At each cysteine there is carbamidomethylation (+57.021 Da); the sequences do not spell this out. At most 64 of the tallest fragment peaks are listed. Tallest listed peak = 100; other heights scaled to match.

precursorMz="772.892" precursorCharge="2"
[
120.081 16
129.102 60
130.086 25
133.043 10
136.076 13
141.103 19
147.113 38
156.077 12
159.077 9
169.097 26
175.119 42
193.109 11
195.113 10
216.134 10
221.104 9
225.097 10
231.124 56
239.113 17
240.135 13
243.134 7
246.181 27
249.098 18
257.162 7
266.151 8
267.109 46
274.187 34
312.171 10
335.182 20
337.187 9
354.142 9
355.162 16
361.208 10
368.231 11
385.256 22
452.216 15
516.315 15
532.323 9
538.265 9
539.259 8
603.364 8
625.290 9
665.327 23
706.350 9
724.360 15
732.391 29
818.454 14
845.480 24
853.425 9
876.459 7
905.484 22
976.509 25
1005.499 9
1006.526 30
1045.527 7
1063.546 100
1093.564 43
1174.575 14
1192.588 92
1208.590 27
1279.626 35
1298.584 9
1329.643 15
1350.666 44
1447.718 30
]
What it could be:
- SKHESMISELEVR	confident
Modified residues: none
Calculated mass: 1543.7664 Da
Share of listed intensity explained: 34%
Backbone bonds with an ion: 9 of 12
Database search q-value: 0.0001
Source protein: Myosin-11 (Myh11, O08638)
Protein positions: 1030-1042
Taxon: Mus musculus
Neutral mass: 1543.769 Da
Stretches of unproven order: S1-K2, S8-E9, L10-E11
Assigned peaks:
- y_9+, 1063.546
- y_10+, 1192.588
- y_1+, 175.119
- y_2+, 274.187
- y_6+, 732.391
- y_8+, 976.509
- y_7+, 845.480
- y_11++, 665.327
- b_3-H2O+, 335.182
- y_11+, 1329.643
- y_4+, 516.315
- y_10-H2O+, 1174.575
- b_2+, 216.134
- internal-HES, 354.142
- y_2-NH3+, 257.162
- y_9-H2O+, 1045.527

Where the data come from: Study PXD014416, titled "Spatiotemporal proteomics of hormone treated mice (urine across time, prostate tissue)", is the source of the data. Origin (species): Mus musculus. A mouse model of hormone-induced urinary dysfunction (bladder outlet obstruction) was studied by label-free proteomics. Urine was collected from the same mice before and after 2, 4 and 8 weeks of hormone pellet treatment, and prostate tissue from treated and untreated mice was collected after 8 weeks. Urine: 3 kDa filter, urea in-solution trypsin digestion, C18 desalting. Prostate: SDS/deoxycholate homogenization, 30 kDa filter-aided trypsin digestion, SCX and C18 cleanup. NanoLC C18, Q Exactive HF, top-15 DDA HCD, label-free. Sample conditions: material: prostate; treatment: untreated; time: 8 weeks. Peptides were produced with trypsin as the protease. Fragmentation = HCD.